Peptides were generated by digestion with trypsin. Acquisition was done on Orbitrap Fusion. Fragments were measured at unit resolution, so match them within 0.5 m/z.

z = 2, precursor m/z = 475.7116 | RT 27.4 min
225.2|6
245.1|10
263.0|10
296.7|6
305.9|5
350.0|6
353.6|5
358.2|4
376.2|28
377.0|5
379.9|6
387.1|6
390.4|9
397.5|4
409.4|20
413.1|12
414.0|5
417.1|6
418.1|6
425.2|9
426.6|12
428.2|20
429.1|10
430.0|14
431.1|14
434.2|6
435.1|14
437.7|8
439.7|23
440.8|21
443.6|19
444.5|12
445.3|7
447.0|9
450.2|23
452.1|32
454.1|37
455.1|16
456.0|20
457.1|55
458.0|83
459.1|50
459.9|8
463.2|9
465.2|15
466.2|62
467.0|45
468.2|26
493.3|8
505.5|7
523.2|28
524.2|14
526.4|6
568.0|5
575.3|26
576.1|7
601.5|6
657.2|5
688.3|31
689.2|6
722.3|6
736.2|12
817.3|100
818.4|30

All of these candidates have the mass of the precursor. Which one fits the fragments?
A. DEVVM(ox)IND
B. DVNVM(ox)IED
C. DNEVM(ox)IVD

Option B: DVNVM(ox)IED. For the b and y ions, the match counts are 3 for A, 8 for B and 3 for C.

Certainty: confident
Peak assignments: {"245.1": "y(2)-H2O", "263.0": "y(2)", "358.2": "y(3)-H2O", "376.2": "y(3)", "377.0": "y(3) 13C", "428.2": "b(4)", "466.2": "p-H2O++", "523.2": "y(4)", "575.3": "b(5)", "576.1": "b(5) 13C", "688.3": "b(6)", "689.2": "b(6) 13C", "736.2": "y(6)", "817.3": "b(7)"}